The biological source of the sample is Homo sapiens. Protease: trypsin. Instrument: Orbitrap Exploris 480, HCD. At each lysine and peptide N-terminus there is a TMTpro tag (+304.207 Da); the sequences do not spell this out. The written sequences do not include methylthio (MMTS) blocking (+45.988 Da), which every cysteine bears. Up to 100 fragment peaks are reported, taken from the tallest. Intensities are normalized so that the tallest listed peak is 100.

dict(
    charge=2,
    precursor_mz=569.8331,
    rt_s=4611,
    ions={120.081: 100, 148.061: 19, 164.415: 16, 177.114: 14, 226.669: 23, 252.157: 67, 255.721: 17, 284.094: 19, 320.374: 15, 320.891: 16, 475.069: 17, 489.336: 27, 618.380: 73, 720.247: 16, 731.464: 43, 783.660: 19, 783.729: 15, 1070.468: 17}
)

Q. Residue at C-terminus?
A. It is glutamate (E).

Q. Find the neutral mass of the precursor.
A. 1137.652 Da, where the mass equals 2 times (m/z − 1.00728).

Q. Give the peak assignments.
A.
148.061 y1
489.336 b2
618.380 b3
731.464 b4
120.081 immonium F

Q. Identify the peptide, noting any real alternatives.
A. ALELFLE (probable, 95%)

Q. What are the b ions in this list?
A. b2, b3 and b4.